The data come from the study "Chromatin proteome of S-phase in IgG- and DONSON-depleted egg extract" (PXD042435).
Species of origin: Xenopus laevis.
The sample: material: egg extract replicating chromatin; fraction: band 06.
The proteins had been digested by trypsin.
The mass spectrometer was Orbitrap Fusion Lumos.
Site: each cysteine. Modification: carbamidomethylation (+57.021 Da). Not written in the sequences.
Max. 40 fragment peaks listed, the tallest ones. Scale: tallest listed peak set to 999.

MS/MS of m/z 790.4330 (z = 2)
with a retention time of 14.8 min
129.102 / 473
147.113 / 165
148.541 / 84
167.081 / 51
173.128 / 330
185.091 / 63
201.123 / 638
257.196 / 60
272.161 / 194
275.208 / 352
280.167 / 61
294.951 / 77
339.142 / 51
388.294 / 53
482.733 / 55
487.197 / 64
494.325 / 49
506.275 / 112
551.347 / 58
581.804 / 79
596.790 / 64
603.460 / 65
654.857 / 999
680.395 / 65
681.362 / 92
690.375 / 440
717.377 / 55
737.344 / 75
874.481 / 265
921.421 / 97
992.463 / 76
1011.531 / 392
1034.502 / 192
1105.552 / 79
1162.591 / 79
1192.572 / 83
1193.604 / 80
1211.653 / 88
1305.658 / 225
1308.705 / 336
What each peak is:
* 129.10 = y1-H2O
* 147.11 = y1
* 167.08 = internal-PS-H2O
* 173.13 = a2
* 185.09 = internal-PS
* 201.12 = b2
* 257.20 = y2-H2O
* 272.16 = b3
* 275.21 = y2
* 388.29 = y3
* 487.20 = internal-GHEY
* 506.28 = y8++
* 596.79 = b11++
* 654.86 = y11++
* 680.40 = y5
* 690.38 = y12++
* 717.38 = b13++
* 874.48 = y7
* 1011.53 = y8
* 1192.57 = b11
* 1211.65 = y10
* 1305.66 = b12
* 1308.71 = y11
ID: SLAPSIHGHEYIKK
Confidence: 0.99
PTMs: none
Molecular formula: C72H114N20O20
Calculated mass: 1578.8518 Da
Precursor error: -0.2 ppm
Matched intensity: 80%
Cleavages seen: 9 of 13
Residues the ladder does not order: S1-L2, S5-I6, G8-H9, E10-Y11